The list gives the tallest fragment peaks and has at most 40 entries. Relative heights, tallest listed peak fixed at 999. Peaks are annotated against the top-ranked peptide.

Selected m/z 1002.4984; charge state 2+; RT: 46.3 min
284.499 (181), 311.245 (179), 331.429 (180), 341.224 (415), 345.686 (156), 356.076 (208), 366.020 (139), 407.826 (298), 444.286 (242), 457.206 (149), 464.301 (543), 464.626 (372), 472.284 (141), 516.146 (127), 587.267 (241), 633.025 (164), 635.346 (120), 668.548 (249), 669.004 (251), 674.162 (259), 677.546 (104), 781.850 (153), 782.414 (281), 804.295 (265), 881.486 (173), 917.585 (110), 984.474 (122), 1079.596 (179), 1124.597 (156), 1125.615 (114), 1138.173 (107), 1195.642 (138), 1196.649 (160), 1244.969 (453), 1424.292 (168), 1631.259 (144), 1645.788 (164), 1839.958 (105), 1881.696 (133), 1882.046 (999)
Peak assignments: b4-H2O at 457.206; y4 at 472.284; y5 at 635.346; y6 at 782.414; y7 at 881.486; y10 at 1124.597; y11 at 1195.642; y11 M+1 at 1196.649; b15 at 1645.788
Proposed peptides:
- TPEFGNYASGVVFYLPSR (0.90)
Modified residues: none; Error: +1.7 ppm; Share of listed intensity explained: 17%; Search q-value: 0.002; Neutral mass: 2002.982 Da; Specificity: one end was not made by the enzyme; Order taken from the database: T1-Y7, S9-V11, P16-R18

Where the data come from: The sample was taken from Bombyx mori. Proteogenomic reannotation of the silkworm genome using about 9.8 million mass spectra pooled from earlier proteomics analyses of many silkworm tissues (silk glands, gonads, head, brain, endocrine glands, hemolymph, fat body, embryo) of domestic silkworm and posterior silk gland of wild silkworm. Spectra were searched to find new genes, splice variants and corrected gene models. Cleaved with trypsin. The spectra were recorded on LTQ Orbitrap.